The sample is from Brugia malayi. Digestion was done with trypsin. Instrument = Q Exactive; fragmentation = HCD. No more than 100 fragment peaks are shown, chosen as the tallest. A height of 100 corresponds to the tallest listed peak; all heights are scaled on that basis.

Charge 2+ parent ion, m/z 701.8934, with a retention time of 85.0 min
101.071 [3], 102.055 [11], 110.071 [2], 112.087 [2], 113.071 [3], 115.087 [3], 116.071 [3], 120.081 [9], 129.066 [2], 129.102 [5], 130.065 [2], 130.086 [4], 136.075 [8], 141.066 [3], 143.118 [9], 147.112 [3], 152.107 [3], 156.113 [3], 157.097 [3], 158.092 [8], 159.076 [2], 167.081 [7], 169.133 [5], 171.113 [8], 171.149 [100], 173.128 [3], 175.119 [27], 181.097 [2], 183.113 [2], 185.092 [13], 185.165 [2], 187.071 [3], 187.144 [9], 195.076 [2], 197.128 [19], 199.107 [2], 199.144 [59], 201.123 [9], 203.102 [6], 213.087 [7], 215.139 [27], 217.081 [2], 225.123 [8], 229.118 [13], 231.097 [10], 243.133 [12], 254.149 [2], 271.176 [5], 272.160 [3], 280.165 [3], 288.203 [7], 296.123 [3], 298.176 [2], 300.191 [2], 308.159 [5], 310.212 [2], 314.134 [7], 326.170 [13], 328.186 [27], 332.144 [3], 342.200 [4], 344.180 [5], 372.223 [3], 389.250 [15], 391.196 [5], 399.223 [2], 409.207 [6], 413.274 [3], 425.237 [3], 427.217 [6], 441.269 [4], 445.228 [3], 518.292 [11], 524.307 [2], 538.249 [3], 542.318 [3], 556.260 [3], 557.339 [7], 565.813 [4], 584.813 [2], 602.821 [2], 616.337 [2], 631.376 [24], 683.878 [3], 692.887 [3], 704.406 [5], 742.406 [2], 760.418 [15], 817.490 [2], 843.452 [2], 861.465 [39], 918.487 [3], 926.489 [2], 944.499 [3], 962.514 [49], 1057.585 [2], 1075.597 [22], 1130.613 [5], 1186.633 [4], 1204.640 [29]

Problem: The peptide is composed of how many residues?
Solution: The peptide has 12 residues.

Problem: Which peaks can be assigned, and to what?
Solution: y1 +R = 175.119, y2 +L = 288.203, y3 +T = 389.250, y4 +E = 518.292, y5 +L = 631.376, y6 +E = 760.418, y7 +T = 861.465, y8 +T = 962.514, y9 +L = 1075.597, y10 +E = 1204.640, y10++ = 602.821, b2 +VV = 199.144, b3 +E = 328.186, b4 +L = 441.269, b5 +T = 542.318, y1-NH3 = 158.092, y2-NH3 = 271.176, y3-NH3 = 372.223, y6-H2O = 742.406, y7-H2O = 843.452, y8-H2O = 944.499, y9-H2O = 1057.585, y10-H2O = 1186.633, b5-H2O = 524.307, a2 = 171.149, a3 = 300.191, a4 = 413.274, prec-H2O++ = 692.887, int. TT-H2O = 185.092, int. LT-CO = 187.144, int. LT-H2O = 197.128, int. VE-CO = 201.123, int. TT = 203.102, int. TE-H2O = 213.087, int. LT = 215.139, int. EL-H2O = 225.123, int. VE = 229.118, int. TE = 231.097, int. EL = 243.133, int. TTE-H2O = 314.134, int. ELT-H2O = 326.170, int. TTE = 332.144, int. VEL = 342.200, int. ELT = 344.180, int. ELTT = 445.228, imm(E) = 102.055, imm(R-NH3) = 112.087

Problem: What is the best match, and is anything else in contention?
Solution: VVELTTELETLR
P(correct): 0.99

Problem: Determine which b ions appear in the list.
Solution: b2, b3, b4 and b5.